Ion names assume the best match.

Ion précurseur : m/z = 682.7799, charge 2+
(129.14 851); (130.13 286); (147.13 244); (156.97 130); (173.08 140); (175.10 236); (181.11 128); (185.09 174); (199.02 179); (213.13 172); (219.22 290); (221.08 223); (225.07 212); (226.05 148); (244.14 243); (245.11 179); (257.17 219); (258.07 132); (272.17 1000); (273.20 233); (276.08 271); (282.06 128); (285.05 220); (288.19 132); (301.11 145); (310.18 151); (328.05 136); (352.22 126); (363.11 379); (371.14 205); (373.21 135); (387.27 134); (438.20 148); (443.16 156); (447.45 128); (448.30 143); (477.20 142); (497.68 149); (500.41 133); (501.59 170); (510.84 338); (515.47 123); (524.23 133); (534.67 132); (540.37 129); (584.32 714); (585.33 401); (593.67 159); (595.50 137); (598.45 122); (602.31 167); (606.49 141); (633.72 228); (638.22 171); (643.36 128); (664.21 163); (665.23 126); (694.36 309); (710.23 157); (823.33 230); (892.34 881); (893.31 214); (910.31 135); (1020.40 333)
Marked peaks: 175.10 is y1, 219.22 is a2, 288.19 is y2-18, 363.11 is y3, 510.84 is y9-98^2+, 524.23 is b4-18, 584.32 is y10-98^2+, 694.36 is y6, 823.33 is y7, 892.34 is y8-98, 893.31 is y8-98 M+1, 1020.40 is y9-98
Possible sequences:
1. VFKS[+79.9663]ESEDGMR (prob. 99%)
Modifications: phosphorylation on S4 | Chemical formula: C53H86N15O23PS | Theoretical neutral mass: 1363.5479 Da | Explained intensity: 29% | Backbone bonds with an ion: 4 of 10 | Species: Mus musculus | Observed mass: 1363.545 Da

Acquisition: The biological material was derived from Mus musculus. Data were collected on Orbitrap Fusion Lumos. The fragment scans are low resolution (about ±0.5 m/z).